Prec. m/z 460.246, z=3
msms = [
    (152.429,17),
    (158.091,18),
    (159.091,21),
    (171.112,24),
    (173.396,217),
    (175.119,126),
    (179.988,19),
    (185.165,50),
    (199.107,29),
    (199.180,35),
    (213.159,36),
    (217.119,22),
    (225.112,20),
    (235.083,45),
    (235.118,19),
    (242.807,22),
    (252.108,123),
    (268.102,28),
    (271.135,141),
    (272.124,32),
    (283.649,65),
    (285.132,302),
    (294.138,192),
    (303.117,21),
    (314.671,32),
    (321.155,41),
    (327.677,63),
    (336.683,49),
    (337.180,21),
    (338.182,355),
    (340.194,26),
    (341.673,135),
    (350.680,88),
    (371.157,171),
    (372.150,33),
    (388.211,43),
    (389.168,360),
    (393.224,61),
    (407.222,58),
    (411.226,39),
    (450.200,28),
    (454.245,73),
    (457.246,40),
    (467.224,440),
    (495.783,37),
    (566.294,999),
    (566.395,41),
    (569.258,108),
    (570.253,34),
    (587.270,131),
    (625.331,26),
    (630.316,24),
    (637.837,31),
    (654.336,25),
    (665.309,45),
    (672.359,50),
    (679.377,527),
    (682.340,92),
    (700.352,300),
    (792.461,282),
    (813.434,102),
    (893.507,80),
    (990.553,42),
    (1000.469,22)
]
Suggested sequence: NHHPTLIVEYR
Estimated probability: 0.99
Other candidates: -
Modifications: none | Calculated mass: 1377.7153 Da | Matched intensity: 82% | Backbone bonds with an ion: 9 of 10 | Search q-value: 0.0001 | Protein match: Putative pterin-4-alpha-carbinolamine dehydratase (FEAC_08340, A0A0D8FVU6) | Position in protein: 42-52 | Order not shown by the fragments: N1-H2
Marked peaks: y1 +R at 175.119, y2 +Y at 338.182, y3 +E at 467.224, y4 +V at 566.294, y4(2+) at 283.649, y5 +I at 679.377, y5(2+) at 340.194, y6 +L at 792.461, y7 +T at 893.507, y8 +P at 990.553, y8(2+) at 495.783, b2 +NH at 252.108, b3 +H at 389.168, b5 +PT at 587.270, b5(2+) at 294.138, b6 +L at 700.352, b6(2+) at 350.680, b7 +I at 813.434, b7(2+) at 407.222, y1-NH3 at 158.091, y2-NH3 at 321.155, y3-NH3 at 450.200, y3-H2O(2+) at 225.112, b2-NH3 at 235.083, b3-H2O at 371.157, b5-H2O at 569.258, b5-H2O(2+) at 285.132, b6-H2O at 682.340, b6-H2O(2+) at 341.673, a6 at 672.359, parent-H2O(3+) at 454.245, internal PT-CO at 171.112, internal IV-CO at 185.165, internal PT at 199.107, internal IV at 213.159, internal HP at 235.118

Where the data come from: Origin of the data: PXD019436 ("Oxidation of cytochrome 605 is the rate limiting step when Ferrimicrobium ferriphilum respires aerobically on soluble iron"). The biological material was derived from Ferrimicrobium acidiphilum DSM 19497. Recorded for this sample: run type: fraction series; strain: DSM 19497; material: cells; fraction: basic reverse phase fraction 08. Enzymatic digestion was performed using trypsin. These are HCD spectra acquired on Orbitrap Fusion.